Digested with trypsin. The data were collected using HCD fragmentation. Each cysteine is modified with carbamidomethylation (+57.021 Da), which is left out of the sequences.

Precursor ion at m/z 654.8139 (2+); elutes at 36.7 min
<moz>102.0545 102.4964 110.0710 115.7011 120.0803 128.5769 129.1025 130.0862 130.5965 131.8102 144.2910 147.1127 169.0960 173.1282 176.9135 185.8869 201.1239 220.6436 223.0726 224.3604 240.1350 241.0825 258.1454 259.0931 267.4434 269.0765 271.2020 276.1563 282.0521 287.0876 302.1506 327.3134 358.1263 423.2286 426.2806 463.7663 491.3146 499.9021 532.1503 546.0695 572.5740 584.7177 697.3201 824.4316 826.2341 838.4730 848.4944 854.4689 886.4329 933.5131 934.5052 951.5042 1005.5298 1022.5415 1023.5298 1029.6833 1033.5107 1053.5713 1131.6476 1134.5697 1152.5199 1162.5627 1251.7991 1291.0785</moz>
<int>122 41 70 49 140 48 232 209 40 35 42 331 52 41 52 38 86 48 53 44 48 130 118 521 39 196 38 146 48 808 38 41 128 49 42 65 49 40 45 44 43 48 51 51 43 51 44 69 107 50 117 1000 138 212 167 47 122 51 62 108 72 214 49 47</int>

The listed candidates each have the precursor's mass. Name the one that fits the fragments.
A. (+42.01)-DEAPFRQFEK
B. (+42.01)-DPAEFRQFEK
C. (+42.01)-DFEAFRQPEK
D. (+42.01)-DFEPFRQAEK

A, (+42.01)-DEAPFRQFEK.

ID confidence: high
Annotated peaks:
imm. E: 102.0545
imm. F: 120.0803
y1-H2O: 129.1025
y1-NH3: 130.0862
y1: 147.1127
int AP: 169.0960
y2-H2O: 258.1454
a2: 259.0931
b2-H2O: 269.0765
y2: 276.1563
b2: 287.0876
b3: 358.1263
y3: 423.2286
y6: 854.4689
y7: 951.5042
y8-NH3: 1005.5298
y8: 1022.5415
y9-NH3: 1134.5697